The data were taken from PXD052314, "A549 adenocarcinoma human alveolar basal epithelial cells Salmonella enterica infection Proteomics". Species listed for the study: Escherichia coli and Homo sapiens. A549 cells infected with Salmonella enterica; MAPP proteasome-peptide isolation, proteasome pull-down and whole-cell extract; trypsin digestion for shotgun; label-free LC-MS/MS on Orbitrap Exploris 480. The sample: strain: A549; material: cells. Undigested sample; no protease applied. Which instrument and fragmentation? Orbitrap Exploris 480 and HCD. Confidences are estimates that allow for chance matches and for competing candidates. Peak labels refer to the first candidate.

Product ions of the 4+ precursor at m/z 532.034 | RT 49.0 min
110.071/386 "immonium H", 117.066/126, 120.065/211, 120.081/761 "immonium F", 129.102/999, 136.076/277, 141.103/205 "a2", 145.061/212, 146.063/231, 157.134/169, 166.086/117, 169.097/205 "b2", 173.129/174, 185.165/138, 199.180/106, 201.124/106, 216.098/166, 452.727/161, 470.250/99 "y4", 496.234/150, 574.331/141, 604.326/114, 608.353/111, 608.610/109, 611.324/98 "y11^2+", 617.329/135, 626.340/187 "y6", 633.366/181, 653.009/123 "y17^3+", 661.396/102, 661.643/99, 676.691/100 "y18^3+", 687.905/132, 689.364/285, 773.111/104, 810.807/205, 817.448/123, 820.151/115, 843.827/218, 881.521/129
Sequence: PAFFAEKLHQAMKGVGTRH 0.90
PTMs: none | Elemental formula: C96H149N29O24S | Calculated mass: 2124.1051 Da | Bond coverage: 5 of 18 | From protein: Annexin A1 (ANXA1, P04083) | Position in protein: 275-293 | Organism: Homo sapiens | Neutral mass: 2124.107 Da | Stretches of unproven order: F3-L8, H9-K13, G14-V15, G16-H19